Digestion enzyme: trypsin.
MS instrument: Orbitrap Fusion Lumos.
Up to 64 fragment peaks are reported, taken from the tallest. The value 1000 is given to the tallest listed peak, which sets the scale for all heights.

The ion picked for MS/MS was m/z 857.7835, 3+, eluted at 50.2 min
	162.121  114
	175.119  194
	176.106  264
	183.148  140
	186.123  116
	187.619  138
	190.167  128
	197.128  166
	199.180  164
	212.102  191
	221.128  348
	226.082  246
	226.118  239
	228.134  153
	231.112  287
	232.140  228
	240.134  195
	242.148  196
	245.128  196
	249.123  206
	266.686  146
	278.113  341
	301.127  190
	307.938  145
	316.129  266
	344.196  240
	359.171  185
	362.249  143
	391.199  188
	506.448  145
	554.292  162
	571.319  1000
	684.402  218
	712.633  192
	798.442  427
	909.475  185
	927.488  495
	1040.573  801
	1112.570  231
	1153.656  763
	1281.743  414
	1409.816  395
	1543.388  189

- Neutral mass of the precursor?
  By the relation M = (m/z − 1.00728) × 3, M is 2570.329 Da.

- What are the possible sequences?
  FTIQNENTDVQKLLENLPLEGR, probability 0.99

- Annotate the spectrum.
  175.119	y1+
221.128	a2+
228.134	int(VQ)
231.112	b2-H2O+
232.140	y2+
242.148	int(IQ)
249.123	b2+
344.196	b3-H2O+
554.292	y5-NH3+
571.319	y5+
684.402	y6+
798.442	y7+
909.475	y8-H2O+
927.488	y8+
1040.573	y9+
1153.656	y10+
1281.743	y11+
1409.816	y12+

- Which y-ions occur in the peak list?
  y1, y2, y5, y6, y7, y8, y9, y10, y11 and y12.